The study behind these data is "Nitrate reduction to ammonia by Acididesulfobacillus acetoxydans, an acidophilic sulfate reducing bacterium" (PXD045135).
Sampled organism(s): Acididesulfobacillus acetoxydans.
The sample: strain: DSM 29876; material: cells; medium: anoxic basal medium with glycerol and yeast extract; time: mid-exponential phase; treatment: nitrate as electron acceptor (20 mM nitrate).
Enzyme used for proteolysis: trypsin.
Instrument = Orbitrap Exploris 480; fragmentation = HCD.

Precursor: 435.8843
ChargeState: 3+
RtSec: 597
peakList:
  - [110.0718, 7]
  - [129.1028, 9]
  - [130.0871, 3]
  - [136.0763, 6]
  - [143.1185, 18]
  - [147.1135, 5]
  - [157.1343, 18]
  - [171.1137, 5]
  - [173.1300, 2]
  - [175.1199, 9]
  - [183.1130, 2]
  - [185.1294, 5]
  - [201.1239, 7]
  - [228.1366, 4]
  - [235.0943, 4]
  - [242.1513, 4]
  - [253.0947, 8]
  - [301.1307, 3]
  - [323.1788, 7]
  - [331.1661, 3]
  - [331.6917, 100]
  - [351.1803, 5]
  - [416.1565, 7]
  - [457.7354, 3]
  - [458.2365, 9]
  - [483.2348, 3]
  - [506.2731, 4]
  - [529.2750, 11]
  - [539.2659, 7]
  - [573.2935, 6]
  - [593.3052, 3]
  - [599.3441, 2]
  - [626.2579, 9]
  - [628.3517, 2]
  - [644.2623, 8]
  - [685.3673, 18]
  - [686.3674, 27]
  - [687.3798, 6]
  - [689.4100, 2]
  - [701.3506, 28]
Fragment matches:
m/z 175.12: y1
m/z 331.69: y5^2
m/z 457.74: y7^2
m/z 539.27: y8^2
m/z 323.18: y5-17^2
m/z 626.26: b5-18
m/z 201.12: a2
m/z 253.09: int(HD)
m/z 301.13: int(YH)
m/z 416.16: int(YHD)
m/z 110.07: H immonium
m/z 136.08: Y immonium
Possible sequences:
1) EVYHDPRFSR	90%
Error: +3.7 ppm; Intensity explained: 44%; Backbone bonds with an ion: 4 of 9; From protein: ABC transporter periplasmic binding domain protein (DEACI_0593, A0A8S0XV21); Taxon: Acididesulfobacillus acetoxydans
Further peaks fit a co-eluting peptide: ALGVAPGER/2 at m/z 435.25, with b2 185.13, b3 242.15, y4 458.24, y5 529.28, y7 685.37